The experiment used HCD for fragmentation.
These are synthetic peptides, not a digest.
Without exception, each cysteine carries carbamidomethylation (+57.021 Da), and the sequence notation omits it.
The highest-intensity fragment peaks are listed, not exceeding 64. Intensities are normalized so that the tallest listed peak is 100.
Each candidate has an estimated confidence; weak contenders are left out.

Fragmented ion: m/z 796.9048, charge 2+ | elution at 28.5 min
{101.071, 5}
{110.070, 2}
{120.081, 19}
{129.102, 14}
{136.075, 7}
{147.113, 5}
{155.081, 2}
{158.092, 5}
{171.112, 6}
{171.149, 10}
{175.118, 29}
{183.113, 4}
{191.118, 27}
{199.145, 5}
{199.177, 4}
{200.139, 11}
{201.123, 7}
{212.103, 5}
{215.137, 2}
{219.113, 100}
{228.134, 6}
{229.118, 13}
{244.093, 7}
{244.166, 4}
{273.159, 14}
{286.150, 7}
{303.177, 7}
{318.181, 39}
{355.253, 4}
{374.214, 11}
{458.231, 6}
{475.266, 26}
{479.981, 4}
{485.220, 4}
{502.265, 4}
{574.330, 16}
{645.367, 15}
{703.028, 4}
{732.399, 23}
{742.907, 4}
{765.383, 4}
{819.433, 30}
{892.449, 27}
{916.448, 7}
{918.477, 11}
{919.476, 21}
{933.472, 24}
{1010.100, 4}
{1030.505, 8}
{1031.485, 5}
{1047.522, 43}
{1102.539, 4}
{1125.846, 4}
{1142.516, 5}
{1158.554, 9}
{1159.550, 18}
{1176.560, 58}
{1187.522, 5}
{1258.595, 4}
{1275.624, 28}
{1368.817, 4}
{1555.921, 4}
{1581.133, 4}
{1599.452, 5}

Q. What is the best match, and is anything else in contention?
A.
1. FAVVENNSSAVTAQR - near certain, 99%

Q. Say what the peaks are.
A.
101.071 → immonium Q
120.081 → immonium F
158.092 → y1-NH3
171.112 → internal AV
171.149 → internal VV-CO
175.118 → y1
183.113 → internal VT-H2O
191.118 → a2
199.145 → internal VV
201.123 → internal VT
219.113 → b2
229.118 → internal VE
244.093 → internal EN
286.150 → y2-NH3
303.177 → y2
318.181 → b3
374.214 → y3
458.231 → y4-NH3
475.266 → y4
574.330 → y5
645.367 → y6
732.399 → y7
819.433 → y8
916.448 → y9-NH3
933.472 → y9
1047.522 → y10
1158.554 → y11-H2O
1176.560 → y11
1258.595 → y12-NH3
1275.624 → y12

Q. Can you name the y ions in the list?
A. y1, y2, y3, y4, y5, y6, y7, y8, y9, y10, y11 and y12.

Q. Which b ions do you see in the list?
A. b2 and b3.

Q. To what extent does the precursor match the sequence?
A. A theoretical m/z of 796.9050 puts the error at -0.2 ppm.